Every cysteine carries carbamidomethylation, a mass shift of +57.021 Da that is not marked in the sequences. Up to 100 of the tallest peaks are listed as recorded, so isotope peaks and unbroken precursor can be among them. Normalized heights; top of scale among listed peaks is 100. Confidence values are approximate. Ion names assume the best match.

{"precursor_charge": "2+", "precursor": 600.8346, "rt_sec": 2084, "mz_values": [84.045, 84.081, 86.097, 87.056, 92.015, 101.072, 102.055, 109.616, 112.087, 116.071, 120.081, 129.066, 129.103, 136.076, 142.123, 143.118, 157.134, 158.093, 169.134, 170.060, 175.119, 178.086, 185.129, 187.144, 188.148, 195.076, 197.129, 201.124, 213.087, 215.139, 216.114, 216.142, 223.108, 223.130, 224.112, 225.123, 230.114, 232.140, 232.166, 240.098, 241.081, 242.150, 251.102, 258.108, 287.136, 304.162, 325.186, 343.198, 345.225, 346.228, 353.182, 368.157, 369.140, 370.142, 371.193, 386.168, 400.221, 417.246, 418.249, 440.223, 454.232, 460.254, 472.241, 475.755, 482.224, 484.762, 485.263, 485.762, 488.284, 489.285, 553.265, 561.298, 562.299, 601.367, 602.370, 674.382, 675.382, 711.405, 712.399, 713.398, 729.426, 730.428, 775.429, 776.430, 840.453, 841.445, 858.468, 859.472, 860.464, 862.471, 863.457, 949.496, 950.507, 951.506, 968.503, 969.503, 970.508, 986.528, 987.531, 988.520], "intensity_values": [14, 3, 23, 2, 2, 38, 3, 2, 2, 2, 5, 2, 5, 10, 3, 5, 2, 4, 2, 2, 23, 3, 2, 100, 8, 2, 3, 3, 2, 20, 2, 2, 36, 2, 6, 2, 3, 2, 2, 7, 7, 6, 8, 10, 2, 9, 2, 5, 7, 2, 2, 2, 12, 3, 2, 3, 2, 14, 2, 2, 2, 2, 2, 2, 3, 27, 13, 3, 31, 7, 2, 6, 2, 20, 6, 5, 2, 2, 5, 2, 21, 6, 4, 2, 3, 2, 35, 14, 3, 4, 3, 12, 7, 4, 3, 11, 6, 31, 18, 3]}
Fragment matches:
175.119  y1 +R
304.162  y2 +E
417.246  y3 +L
488.284  y4 +A
729.426  y6 +QL
858.468  y7 +E
986.528  y8 +Q
215.139  b2 +TL
343.198  b3 +Q
472.241  b4 +E
158.093  y1-NH3
287.136  y2-NH3
400.221  y3-NH3
712.399  y6-NH3
840.453  y7-H2O
841.445  y7-NH3
969.503  y8-NH3
484.762  y8-H2O²⁺
197.129  b2-H2O
325.186  b3-H2O
454.232  b4-H2O
187.144  a2
157.134  int. LA-CO
185.129  int. LA
230.114  int. QE-CO
240.098  int. QE-H2O
242.150  int. LQ
258.108  int. QE
353.182  int. LQE-H2O
368.157  int. QEQ-H2O
371.193  int. LQE
386.168  int. QEQ
84.045  E-H2O immonium
86.097  L/I immonium
101.072  Q immonium
102.055  E immonium
112.087  R-NH3 immonium
188.148  a2 13C
216.142  b2 13C
418.249  y3 13C
485.263  y8-H2O²⁺ 13C
485.762  y8-H2O²⁺ 13C2
489.285  y4 13C
713.398  y6-NH3 13C
730.428  y6 13C
859.472  y7 13C
970.508  y8-NH3 13C
987.531  y8 13C
Leading candidate: TLQEQLALER
Confidence in the match: very high
Modified residues: none; Calculated monoisotopic mass: 1199.6510 Da; Mass error: +3.0 ppm; Share of listed intensity explained: 69%; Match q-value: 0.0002; Precursor neutral mass: 1199.655 Da; Residues the ladder does not order: T1-L2, Q5-L6
Another precursor seems to contribute: SYSSTLTDLGR (2+), giving y2 232.140, b2 251.102, y3 345.225, y4 460.254, y5 561.298, y6 674.382, y7 775.429, y9 949.496

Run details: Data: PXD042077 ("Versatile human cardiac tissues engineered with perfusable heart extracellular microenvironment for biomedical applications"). The biological source of the sample is Sus scrofa domesticus. Porcine hearts decellularized and processed to ECM hydrogel; bottom-up proteomics digestion; LC-MS/MS on Q Exactive HF. Experimental condition: material: decellularized heart extracellular matrix hydrogel. Proteins were proteolysed with trypsin. The measurements used Q Exactive HF as the mass spectrometer and HCD for fragmentation.